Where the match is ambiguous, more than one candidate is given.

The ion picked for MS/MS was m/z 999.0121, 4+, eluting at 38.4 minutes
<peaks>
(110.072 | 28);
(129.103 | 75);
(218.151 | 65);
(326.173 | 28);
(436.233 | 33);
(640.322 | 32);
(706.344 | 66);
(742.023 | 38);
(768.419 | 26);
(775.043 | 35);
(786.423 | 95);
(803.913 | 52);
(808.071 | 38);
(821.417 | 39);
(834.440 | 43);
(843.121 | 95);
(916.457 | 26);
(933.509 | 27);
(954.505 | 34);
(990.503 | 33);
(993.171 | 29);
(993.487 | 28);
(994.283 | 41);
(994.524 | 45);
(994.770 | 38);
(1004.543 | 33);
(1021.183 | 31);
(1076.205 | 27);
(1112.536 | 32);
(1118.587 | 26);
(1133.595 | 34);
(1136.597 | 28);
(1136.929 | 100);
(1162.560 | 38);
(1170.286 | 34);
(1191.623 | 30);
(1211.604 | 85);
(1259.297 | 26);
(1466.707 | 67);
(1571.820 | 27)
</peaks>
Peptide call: AGGHLGFKPEEIDDPGHSLEHVVPEVIEAVKPFEDAK, probable, 90%
Mods: none
Formula: C180H274N46O57
Calculated monoisotopic mass: 3991.9956 Da
Error: +5.9 ppm
Bond coverage: 15 of 36
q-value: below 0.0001
Organism: Nitratidesulfovibrio vulgaris
Precursor neutral mass: 3992.019 Da
Ion assignments: 218.151 -> y2 | 706.344 -> y6 | 834.440 -> y7 | 933.509 -> y8 | 1004.543 -> y9 | 1133.595 -> y10 | 1571.820 -> y14 | 786.423 -> y14++ | 843.121 -> y23+++ | 436.233 -> b5 | 640.322 -> b7 | 768.419 -> b8 | 994.524 -> b10 | 1466.707 -> b14 | 1112.536 -> b21++ | 742.023 -> b21+++ | 775.043 -> b22+++ | 1211.604 -> b23++ | 808.071 -> b23+++ | 916.457 -> b26+++ | 1259.297 -> b35+++ | 129.103 -> y1-H2O | 326.173 -> int VPE | 110.072 -> imm H

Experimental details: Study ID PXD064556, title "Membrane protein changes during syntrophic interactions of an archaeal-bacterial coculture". Organisms in this study: Nitratidesulfovibrio vulgaris str. Hildenborough and Methanococcus maripaludis S2. Recorded for this sample: material: whole cells; medium: CCMA medium, anaerobic, 37 °C; time: stationary phase. Digestion protease: trypsin. These are HCD spectra acquired on Orbitrap Exploris 480.